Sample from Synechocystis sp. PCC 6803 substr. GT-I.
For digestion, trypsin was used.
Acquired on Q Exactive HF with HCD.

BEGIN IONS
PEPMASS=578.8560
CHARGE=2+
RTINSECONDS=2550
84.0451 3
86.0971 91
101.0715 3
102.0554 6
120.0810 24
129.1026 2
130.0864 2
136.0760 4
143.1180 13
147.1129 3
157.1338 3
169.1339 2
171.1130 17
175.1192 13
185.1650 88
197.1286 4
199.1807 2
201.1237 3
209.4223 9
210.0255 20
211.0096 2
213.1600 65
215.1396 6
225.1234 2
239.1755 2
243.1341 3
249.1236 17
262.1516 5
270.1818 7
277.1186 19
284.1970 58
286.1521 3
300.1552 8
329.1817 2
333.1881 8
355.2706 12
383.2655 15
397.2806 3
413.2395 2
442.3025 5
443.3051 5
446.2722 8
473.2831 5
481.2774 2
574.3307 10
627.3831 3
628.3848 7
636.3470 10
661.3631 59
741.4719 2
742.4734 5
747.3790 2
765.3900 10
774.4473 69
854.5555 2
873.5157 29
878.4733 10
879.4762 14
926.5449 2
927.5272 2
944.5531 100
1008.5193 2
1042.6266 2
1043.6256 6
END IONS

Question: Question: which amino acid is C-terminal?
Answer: R (arginine).

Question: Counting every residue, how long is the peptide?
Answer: Residue count: 11.

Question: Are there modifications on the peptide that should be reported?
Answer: The answer is no.

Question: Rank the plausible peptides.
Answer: IVAVISQIASR (confident, 99%)

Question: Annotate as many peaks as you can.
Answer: 175.12 = y(1); 262.15 = y(2); 333.19 = y(3); 446.27 = y(4); 574.33 = y(5); 661.36 = y(6); 774.45 = y(7); 873.52 = y(8); 944.55 = y(9); 1043.63 = y(10); 213.16 = b(2); 284.20 = b(3); 383.27 = b(4); 926.54 = y(9)-H2O; 927.53 = y(9)-NH3; 185.17 = a(2); 355.27 = a(4); 143.12 = internal-VA-CO; 171.11 = internal-VA; 201.12 = internal-IS; 270.18 = internal-VAV; 329.18 = internal-ISQ; 84.05 = imm(Q-NH3); 86.10 = imm(L/I); 101.07 = imm(Q)